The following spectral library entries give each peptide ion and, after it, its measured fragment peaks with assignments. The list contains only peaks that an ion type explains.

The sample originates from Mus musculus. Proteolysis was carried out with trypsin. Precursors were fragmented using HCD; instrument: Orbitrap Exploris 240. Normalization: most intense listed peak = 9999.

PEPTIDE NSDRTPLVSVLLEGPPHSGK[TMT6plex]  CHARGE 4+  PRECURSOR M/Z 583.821
(110.070,1889) <immonium H>
(155.079,2069) <internal-GP>
(159.110,1878) <internal-VS-28>
(174.085,496) <a2>
(185.162,570) <internal-LV-28>
(187.105,1955) <internal-VS>
(199.177,1588) <internal-LL-28>
(202.079,543) <b2>
(213.156,559) <internal-LV>
(215.136,569) <internal-LE-28>
(227.172,799) <internal-LL>
(230.167,1030) <tag ion>
(235.115,1189) <internal-PH>
(243.130,586) <internal-LE>
(300.151,581) <internal-LEG>
(300.187,1029) <internal-LVS>
(320.188,966) <y4-18^2>
(327.640,638) <b6-17^2>
(329.193,2285) <y4^2>
(368.713,558) <y5-18^2>
(376.270,834) <y1>
(377.718,1925) <y5^2>
(426.244,5893) <y6^2>
(433.290,4170) <y2>
(445.749,578) <y7-18^2>
(454.754,4028) <y7^2>
(473.203,828) <b4>
(476.738,1207) <b9-18^2>
(502.311,635) <y3-18>
(510.269,2298) <y8-18^2>
(519.274,1988) <y8^2>
(520.321,9691) <y3>
(546.254,605) <a5>
(557.222,748) <b5-17>
(574.249,1787) <b5>
(575.816,2715) <y9^2>
(632.356,1822) <y10^2>
(639.367,521) <y4-18>
(657.378,5156) <y4>
(736.417,618) <y5-18>
(754.428,9999) <y5>
(756.386,2993) <a7>
(767.355,819) <b7-17>
(784.381,6757) <b7>
(851.479,1312) <y6>
(855.454,1741) <a8>
(883.448,1658) <b8>
(908.500,1632) <y7>
(942.484,923) <a9>
(952.468,5322) <b9-18>
(970.478,2807) <b9>
(1037.539,767) <y8>
(1041.550,2361) <a10>
(1069.545,1559) <b10>
Reliability: 90%

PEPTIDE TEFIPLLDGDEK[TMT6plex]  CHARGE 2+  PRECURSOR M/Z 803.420
(120.079,2837) <immonium F>
(183.146,2308) <internal-IP-28>
(203.099,2114) <a2>
(211.141,2514) <internal-IP>
(213.084,144) <b2-18>
(230.167,1949) <tag ion>
(231.094,9999) <b2>
(277.114,290) <internal-EF>
(288.079,126) <internal-DGD>
(324.223,481) <internal-IPL>
(360.150,245) <b3-18>
(376.270,1673) <y1>
(378.160,2842) <b3>
(439.249,247) <internal-PLLD>
(453.236,387) <y6^2>
(487.300,318) <y2-18>
(505.310,3178) <y2>
(558.301,338) <y8^2>
(560.300,103) <a5>
(588.293,125) <b5>
(611.295,127) <internal-PLLDGD>
(620.335,731) <y3>
(659.347,117) <y4-18>
(677.355,4677) <y4>
(774.372,322) <y5-18>
(775.352,661) <y5-17>
(792.380,5898) <y5>
(887.453,235) <y6-18>
(905.462,2871) <y6>
(1018.546,711) <y7>
(1097.585,452) <y8-18>
(1115.595,3610) <y8>
Reliability: 99%

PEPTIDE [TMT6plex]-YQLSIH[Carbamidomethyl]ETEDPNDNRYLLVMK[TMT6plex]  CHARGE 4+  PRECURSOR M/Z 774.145
(110.070,563) <immonium H>
(136.074,1269) <immonium Y>
(230.166,2932) <tag ion>
(327.125,441) <internal-DPN>
(365.232,405) <a1>
(376.269,1653) <y1>
(393.227,1072) <b1>
(507.308,2491) <y2>
(514.782,3498) <b6^2>
(521.283,1457) <b2>
(579.301,1040) <b7^2>
(606.374,2324) <y3>
(620.819,1224) <b8-18^2>
(629.825,1169) <b8^2>
(633.373,6689) <y8^2>
(685.340,720) <b9-18^2>
(694.344,2090) <b9^2>
(719.456,1847) <y4>
(721.396,1833) <b4>
(742.851,1365) <b10-18^2>
(751.857,9999) <b10^2>
(754.034,434) <y16^3>
(769.892,934) <precursor-17^4>
(770.143,464) <precursor-17^4 isotope>
(787.917,685) <y11-17^2>
(796.431,9120) <y11^2>
(832.538,1108) <y5>
(834.479,614) <b5>
(845.429,380) <y12-17^2>
(857.402,666) <b12^2>
(914.915,1849) <b13^2>
(968.985,557) <y14^2>
(995.599,986) <y6>
(1033.508,371) <y15^2>
(1041.472,643) <b15-17^2>
(1502.705,1137) <b10>
Reliability: 90%

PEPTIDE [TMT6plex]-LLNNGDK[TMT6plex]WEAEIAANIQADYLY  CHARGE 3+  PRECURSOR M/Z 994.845
(136.074,3108) <immonium Y>
(182.078,587) <y1>
(230.166,2617) <tag ion>
(277.150,555) <y2-18>
(295.160,529) <y2>
(315.124,869) <internal-QAD>
(343.249,713) <b1>
(350.128,484) <internal-ADY>
(456.331,599) <b2>
(607.361,1484) <b7^2>
(607.861,1872) <b7^2 isotope>
(764.917,1950) <b9^2>
(765.417,2037) <b9^2 isotope>
(800.440,1188) <b10^2>
(800.940,2002) <b10^2 isotope>
(856.459,1560) <b6>
(864.955,5673) <b11^2>
(865.457,9999) <b11^2 isotope>
(921.499,2284) <b12^2>
(921.997,3354) <b12^2 isotope>
(957.013,1258) <b13^2>
(992.536,850) <b14^2>
(993.035,1753) <b14^2 isotope>
(1041.048,727) <b15-17^2>
(1049.553,1496) <b15^2>
(1050.055,2474) <b15^2 isotope>
Reliability: 99%

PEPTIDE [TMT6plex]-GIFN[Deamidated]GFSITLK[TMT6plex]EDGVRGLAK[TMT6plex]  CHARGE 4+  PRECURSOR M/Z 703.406
(120.079,2776) <immonium F>
(230.166,3982) <tag ion>
(287.187,1463) <b1>
(372.275,1387) <a2>
(376.270,1357) <y1>
(400.269,2055) <b2>
(447.306,1357) <y2>
(465.301,9999) <y7^2>
(522.814,1310) <y8^2>
(547.335,1752) <b3>
(582.351,665) <y12^3>
(617.408,2327) <y4>
(644.354,2125) <b4-18>
(662.360,7071) <b4>
(698.900,642) <precursor-18^4>
(699.150,614) <precursor-17^4>
(717.084,2829) <y16^3>
(719.380,2702) <b5>
(755.423,932) <y17^3>
(756.479,791) <y5-17>
(757.441,613) <y10-17^2>
(765.962,610) <y10^2>
(804.447,805) <y18^3>
(819.474,553) <b11^2>
(822.503,838) <y11^2>
(838.453,546) <a6>
(864.511,1049) <y12-17^2>
(866.447,1063) <b6>
(873.022,2204) <y12^2>
(925.482,503) <a7>
(929.597,1082) <y7>
(935.465,940) <b7-18>
(941.506,2705) <b13^2>
(953.476,1194) <b7>
(973.080,669) <y14^2>
(1075.121,575) <y16^2>
(1132.634,700) <y17^2>
Reliability: 99%